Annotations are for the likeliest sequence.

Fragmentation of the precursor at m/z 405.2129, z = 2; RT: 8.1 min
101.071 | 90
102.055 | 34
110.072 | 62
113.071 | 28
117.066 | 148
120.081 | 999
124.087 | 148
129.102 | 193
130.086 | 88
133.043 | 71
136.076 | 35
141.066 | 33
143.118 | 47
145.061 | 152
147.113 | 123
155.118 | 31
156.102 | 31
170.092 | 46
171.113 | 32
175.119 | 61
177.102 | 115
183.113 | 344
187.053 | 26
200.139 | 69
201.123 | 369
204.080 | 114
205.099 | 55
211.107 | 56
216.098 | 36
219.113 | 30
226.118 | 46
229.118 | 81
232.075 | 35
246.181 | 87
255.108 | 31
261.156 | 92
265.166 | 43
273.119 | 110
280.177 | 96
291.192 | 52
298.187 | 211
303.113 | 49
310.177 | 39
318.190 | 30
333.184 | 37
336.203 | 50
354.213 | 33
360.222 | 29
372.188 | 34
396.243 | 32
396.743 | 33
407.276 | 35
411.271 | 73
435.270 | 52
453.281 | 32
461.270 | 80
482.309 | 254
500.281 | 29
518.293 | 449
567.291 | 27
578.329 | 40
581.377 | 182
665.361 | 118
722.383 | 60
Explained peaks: 147.113 [y1]; 246.181 [y2]; 461.270 [y4]; 518.293 [y5]; 665.361 [y6]; 333.184 [y6 2+]; 722.383 [y7]; 145.061 [b2]; 129.102 [y1-H2O]; 130.086 [y1-NH3]; 500.281 [y5-H2O]; 117.066 [a2]; 255.108 [internal GSQ-H2O]; 273.119 [internal GSQ]; 372.188 [internal GSQV]; 101.071 [Imm-Q]; 120.081 [Imm-F]
First choice: SGFGSQVK
Chance of being right: 0.99
PTMs: none; Molecular formula: C35H56N10O12; Calculated mass: 808.4079 Da; Explained intensity: 45%; Bonds covered: 6 of 7; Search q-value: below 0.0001; Protein's organism: Chlamydomonas reinhardtii; Observed mass: 808.411 Da

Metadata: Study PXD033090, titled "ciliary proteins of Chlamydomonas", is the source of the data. organism=Chlamydomonas reinhardtii. Experimental condition: strain: 21gr (CC-1690, mt+); genotype: wild type; material: cilia. Proteins were proteolysed with trypsin. Note that the data were acquired on Q Exactive HF with HCD fragmentation.